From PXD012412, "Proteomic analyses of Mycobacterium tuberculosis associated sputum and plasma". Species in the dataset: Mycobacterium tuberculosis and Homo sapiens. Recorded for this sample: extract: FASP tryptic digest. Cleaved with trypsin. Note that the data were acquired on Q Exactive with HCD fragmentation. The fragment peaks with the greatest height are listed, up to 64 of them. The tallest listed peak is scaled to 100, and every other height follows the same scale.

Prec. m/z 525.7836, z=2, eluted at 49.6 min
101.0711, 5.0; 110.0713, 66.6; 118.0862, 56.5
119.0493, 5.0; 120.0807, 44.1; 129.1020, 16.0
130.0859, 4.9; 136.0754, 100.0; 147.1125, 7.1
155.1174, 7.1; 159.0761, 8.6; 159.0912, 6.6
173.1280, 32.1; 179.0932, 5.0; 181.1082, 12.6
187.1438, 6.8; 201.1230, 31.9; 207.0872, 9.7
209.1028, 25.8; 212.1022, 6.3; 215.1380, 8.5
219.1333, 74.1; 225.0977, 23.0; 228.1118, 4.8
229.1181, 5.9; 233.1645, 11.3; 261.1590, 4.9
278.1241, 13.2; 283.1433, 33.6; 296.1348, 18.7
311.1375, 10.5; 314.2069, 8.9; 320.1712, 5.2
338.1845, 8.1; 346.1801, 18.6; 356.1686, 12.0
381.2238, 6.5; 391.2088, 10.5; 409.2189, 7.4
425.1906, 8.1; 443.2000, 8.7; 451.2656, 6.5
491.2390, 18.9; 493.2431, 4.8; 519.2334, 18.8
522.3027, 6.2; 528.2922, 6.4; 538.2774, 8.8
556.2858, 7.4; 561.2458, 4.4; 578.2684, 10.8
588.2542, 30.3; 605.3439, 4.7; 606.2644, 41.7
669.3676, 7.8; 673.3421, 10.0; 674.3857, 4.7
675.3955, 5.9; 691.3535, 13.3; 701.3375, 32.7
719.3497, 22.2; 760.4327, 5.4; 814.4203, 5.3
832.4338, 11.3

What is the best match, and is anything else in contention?
  YFAHSILTV | 0.99

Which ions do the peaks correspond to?
ion	m/z
immonium H	110.0713
y1	118.0862
immonium F	120.0807
immonium Y	136.0754
internal AH-CO	181.1082
internal LT-CO	187.1438
y2-H2O	201.1230
internal HS-H2O	207.0872
internal AH	209.1028
internal LT	215.1380
y2	219.1333
internal HS	225.0977
internal AHS-H2O	278.1241
a2	283.1433
internal AHS	296.1348
b2	311.1375
y3-H2O	314.2069
internal FAH	356.1686
internal AHSI	409.2189
internal FAHS	443.2000
internal HSIL	451.2656
a4	491.2390
b4	519.2334
a5	578.2684
b5-H2O	588.2542
b5	606.2644
a6	691.3535
b6-H2O	701.3375
b6	719.3497
b7-H2O	814.4203
b7	832.4338

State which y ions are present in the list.
y1 and y2.

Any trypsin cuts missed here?
Zero missed sites.

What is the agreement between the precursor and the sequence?
The mass error is -1.8 ppm, as the calculated m/z is 525.7846.

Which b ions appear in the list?
b2, b4, b5, b6 and b7.